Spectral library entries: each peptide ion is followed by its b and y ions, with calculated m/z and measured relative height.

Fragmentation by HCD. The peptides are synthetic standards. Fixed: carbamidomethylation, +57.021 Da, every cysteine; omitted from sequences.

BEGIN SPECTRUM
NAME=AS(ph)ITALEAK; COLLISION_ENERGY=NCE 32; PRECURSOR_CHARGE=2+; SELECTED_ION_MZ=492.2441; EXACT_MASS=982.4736
632.361 <1.00> "y6"
531.314 <0.38> "y5"
218.150 <0.29> "y2"
460.277 <0.22> "y4"
347.193 <0.12> "y3"
745.445 <0.09> "y7"
147.113 <0.07> "y1"
316.684 <0.05> "y6++"
239.043 <0.04> "b2"
END SPECTRUM

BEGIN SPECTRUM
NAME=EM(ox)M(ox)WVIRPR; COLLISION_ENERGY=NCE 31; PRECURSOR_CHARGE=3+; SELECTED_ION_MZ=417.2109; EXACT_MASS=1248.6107
413.756 <1.00> "y6++"
320.716 <0.68> "y5++"
487.274 <0.61> "y7++"
271.182 <0.32> "y4++"
272.172 <0.14> "y2"
175.119 <0.10> "y1"
541.357 <0.07> "y4"
640.425 <0.07> "y5"
214.640 <0.04> "y3++"
428.273 <0.03> "y3"
560.791 <0.03> "y8++"
277.085 <0.01> "b2"
END SPECTRUM

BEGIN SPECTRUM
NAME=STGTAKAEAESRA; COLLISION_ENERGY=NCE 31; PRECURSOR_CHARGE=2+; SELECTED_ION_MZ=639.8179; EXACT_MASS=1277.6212
733.348 <1.00> "y7"
861.442 <0.61> "y8"
545.778 <0.53> "y11++"
333.188 <0.47> "y3"
662.310 <0.38> "y6"
932.480 <0.32> "y9"
546.288 <0.26> "b6"
617.325 <0.22> "b7"
517.267 <0.20> "y10++"
596.302 <0.17> "y12++"
1090.549 <0.17> "y11"
418.193 <0.16> "b5"
533.268 <0.16> "y5"
466.743 <0.14> "y9++"
431.225 <0.13> "y8++"
595.294 <0.13> "b12++"
189.087 <0.10> "b2"
946.448 <0.09> "b10"
347.156 <0.08> "b4"
END SPECTRUM

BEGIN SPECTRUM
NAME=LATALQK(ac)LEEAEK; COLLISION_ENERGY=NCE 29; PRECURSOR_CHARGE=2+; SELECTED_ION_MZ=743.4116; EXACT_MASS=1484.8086
1016.526 <1.00> "y8"
888.467 <0.83> "y7"
1129.610 <0.80> "y9"
718.362 <0.56> "y6"
1200.647 <0.42> "y10"
185.128 <0.40> "b2"
286.176 <0.39> "b3"
605.278 <0.38> "y5"
357.213 <0.33> "b4"
565.309 <0.33> "y9++"
1301.695 <0.33> "y11"
476.235 <0.25> "y4"
651.351 <0.24> "y11++"
347.193 <0.23> "y3"
147.113 <0.14> "y1"
508.767 <0.14> "y8++"
276.155 <0.13> "y2"
470.297 <0.12> "b5"
768.461 <0.12> "b7"
598.356 <0.06> "b6"
1372.732 <0.06> "y12"
600.827 <0.05> "y10++"
686.870 <0.05> "y12++"
881.545 <0.03> "b8"
1010.588 <0.03> "b9"
1139.631 <0.03> "b10"
670.359 <0.02> "b12++"
1210.668 <0.02> "b11"
END SPECTRUM